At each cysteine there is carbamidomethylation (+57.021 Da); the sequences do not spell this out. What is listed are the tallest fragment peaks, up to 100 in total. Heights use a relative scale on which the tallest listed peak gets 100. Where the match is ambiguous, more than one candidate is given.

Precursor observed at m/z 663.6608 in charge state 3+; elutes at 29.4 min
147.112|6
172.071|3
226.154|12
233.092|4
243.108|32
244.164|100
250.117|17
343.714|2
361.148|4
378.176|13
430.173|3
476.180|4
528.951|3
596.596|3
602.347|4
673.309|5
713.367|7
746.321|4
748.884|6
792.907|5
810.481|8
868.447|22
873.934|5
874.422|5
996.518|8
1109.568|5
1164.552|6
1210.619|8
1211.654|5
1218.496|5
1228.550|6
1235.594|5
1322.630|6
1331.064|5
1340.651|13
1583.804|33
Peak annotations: y1 +K (147.112) | y2 +P (244.164) | y6 (602.347) | y8 +HE (868.447) | y13(2+) (713.367) | y14(2+) +A (748.884) | y15 +S (1583.804) | y16(2+) +Y (873.934) | b3 +AGN (243.108) | y2-H2O (226.154) | int GN (172.071)
Sequences that fit: {"AGNYSASQTIQHEGSTIPK": 0.99}
Molecular formula: C84H133N25O31
Intensity explained: 60%
Bond coverage: 8 of 18
Observed mass: 1987.961 Da

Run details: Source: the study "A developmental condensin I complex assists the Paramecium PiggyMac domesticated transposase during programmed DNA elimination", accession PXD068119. The sample under study is from Paramecium tetraurelia. Protein digestion was performed with trypsin. Note that the instrument was timsTOF Pro 2.